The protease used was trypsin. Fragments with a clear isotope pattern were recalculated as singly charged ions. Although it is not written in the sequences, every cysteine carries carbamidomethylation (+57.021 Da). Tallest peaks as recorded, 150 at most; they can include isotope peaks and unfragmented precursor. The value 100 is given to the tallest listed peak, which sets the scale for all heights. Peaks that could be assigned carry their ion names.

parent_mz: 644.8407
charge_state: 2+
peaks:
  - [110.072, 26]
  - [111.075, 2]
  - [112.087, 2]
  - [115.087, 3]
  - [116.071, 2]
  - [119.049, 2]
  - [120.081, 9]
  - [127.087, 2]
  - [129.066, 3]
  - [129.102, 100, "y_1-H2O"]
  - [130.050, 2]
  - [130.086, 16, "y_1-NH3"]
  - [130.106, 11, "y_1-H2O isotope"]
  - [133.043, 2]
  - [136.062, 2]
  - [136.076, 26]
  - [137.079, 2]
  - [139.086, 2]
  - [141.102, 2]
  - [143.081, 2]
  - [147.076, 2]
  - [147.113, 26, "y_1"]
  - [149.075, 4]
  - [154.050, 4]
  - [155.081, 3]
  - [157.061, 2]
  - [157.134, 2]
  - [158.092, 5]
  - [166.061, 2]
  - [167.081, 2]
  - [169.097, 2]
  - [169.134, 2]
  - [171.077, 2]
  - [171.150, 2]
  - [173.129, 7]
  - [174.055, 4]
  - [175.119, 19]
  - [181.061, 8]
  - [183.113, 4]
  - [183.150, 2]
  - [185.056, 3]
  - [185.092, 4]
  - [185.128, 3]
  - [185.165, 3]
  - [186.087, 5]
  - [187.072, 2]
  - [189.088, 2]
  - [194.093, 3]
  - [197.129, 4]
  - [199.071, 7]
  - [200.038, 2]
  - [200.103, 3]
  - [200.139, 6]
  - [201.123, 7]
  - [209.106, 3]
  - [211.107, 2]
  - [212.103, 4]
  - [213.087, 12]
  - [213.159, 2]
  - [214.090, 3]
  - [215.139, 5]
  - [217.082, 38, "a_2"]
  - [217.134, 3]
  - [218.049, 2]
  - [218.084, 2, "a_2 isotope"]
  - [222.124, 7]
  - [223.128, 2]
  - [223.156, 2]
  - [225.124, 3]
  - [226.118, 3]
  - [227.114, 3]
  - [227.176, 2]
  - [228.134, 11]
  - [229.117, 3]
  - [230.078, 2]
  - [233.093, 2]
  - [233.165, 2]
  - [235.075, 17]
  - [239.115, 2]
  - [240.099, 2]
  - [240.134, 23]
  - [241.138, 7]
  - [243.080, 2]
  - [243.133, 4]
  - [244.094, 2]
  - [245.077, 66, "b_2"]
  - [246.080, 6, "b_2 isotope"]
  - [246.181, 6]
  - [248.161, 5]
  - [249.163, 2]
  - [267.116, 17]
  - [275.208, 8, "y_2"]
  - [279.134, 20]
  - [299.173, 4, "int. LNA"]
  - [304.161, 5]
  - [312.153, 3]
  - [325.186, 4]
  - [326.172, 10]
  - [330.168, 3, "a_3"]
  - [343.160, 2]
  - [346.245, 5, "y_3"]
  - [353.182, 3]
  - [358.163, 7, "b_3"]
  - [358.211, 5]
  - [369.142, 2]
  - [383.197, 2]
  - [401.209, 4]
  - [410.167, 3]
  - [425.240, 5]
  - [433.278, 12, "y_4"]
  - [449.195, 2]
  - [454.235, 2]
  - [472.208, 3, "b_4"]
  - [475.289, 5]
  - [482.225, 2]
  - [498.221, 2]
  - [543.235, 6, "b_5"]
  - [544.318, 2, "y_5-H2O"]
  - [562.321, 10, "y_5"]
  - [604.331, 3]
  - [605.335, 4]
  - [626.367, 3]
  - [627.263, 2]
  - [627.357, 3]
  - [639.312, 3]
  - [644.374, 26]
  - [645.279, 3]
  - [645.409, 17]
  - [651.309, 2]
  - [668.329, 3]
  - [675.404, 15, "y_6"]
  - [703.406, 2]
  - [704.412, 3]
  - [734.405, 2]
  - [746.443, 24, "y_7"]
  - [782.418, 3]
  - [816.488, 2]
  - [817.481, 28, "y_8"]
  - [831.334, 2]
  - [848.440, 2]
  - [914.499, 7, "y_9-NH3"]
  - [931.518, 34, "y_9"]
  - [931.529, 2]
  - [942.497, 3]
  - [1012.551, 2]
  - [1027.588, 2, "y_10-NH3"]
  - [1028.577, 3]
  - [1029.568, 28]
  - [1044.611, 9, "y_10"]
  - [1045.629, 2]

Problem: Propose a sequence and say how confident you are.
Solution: DELNAALESAKK
Est. probability: 99%

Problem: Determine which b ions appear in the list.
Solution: b2, b3, b4 and b5.